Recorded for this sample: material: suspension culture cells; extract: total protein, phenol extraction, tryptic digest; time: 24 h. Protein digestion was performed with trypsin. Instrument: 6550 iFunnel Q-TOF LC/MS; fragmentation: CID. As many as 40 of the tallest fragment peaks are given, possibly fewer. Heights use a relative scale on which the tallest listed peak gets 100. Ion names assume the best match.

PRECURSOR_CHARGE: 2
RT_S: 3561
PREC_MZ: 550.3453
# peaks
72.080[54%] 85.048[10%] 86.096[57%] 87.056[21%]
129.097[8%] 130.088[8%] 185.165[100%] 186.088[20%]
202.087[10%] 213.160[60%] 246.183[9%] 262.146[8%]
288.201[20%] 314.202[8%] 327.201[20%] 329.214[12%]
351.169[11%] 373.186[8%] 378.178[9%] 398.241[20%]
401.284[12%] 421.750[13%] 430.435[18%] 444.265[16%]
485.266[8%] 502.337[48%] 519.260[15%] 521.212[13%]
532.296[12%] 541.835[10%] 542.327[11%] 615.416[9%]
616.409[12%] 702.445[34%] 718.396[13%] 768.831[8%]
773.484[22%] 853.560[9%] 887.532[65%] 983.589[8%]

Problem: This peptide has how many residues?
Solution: 10 residues long.

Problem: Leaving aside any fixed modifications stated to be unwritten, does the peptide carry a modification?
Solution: No, none.

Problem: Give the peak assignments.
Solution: y2 288.201, y3 401.284, y4 502.337, y5 615.416, y6 702.445, y7 773.484, y8 887.532, y8²⁺ 444.265, b2 213.160, b3 327.201, b4 398.241, b5 485.266, y9-NH3 983.589, a2 185.165, parent-NH3²⁺ 541.835, internal-NA 186.088, Imm-V 72.080, Imm-L/I 86.096, Imm-N 87.056

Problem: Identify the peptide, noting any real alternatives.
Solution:
#1 VINASLTLIR 0.99